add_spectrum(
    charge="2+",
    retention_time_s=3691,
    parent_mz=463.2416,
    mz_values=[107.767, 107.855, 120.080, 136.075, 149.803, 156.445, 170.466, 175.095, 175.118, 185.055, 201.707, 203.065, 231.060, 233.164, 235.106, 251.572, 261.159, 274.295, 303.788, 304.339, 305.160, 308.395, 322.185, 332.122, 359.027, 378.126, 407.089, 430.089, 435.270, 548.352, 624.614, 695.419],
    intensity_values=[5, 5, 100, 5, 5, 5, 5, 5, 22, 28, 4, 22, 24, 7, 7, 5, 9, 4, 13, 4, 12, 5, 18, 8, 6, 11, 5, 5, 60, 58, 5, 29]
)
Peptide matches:
- DDFIIFR | 0.98
Elemental formula: C44H64N10O12; Bonds covered: 5 of 6; Protein: ZP domain-containing protein-like (LOC116301744, A0A6P8IIX3); Position in protein: 81-87; Observed mass: 924.469 Da; Specificity: one end was not made by the enzyme
Peak labels: [(120.080, "imm F"), (175.118, "y1+"), (203.065, "a2+"), (231.060, "b2+"), (233.164, "internal-FI-CO"), (261.159, "internal-FI"), (305.160, "y2-NH3+"), (322.185, "y2+"), (378.126, "b3+"), (435.270, "y3+"), (548.352, "y4+"), (695.419, "y5+")]

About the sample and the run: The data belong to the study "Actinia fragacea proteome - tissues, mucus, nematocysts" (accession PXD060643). The sample derives from Actinia fragacea. The sample: extract: SDT buffer protein extract, trypsin digest. Digestion enzyme: trypsin. Acquired on Q Exactive HF with HCD.